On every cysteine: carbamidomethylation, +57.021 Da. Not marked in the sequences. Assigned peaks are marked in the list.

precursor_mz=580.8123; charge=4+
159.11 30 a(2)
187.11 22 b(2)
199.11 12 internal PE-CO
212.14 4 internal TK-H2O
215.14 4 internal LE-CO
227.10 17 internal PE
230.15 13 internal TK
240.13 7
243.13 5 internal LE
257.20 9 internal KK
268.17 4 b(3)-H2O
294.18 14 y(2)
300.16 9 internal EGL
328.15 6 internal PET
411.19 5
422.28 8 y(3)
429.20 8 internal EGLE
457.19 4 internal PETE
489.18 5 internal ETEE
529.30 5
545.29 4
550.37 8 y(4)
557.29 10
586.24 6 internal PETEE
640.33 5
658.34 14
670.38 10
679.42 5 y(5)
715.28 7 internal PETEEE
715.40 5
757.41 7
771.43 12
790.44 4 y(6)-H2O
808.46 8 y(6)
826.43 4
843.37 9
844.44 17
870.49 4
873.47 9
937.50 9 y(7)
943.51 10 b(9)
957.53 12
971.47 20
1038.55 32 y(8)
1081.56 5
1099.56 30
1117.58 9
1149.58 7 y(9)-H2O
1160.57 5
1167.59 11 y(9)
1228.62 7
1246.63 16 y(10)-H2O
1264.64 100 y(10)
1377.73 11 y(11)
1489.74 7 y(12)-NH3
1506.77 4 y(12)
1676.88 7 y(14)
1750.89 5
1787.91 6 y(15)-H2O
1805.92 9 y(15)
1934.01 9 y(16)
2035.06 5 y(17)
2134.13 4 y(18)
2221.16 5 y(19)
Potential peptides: {"VSVTKEGLELPETEEEKKKF": "confident"}
Molecular formula: C103H170N24O36; Precursor mass error: -0.4 ppm; Share of listed intensity explained: 68%; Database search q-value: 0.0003; Species: Caenorhabditis elegans; Residues whose order the peaks leave open: G7-L8, K19-F20

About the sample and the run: Taxonomy: Caenorhabditis elegans. Conditions of this sample: strain: syp-4::ha(ie29); gfp::cosa-1(meIs8); genotype: HA-tagged SYP-4, GFP-tagged COSA-1; material: meiotic nuclei from germline; time: young adult (48 hours after L1); medium: peptone-enriched nematode growth medium with E. coli OP50; treatment: bait: anti-HA antibody (SYP-4::HA); extract: anti-HA immunoprecipitation, in-gel digestion. Digestion: chymotrypsin.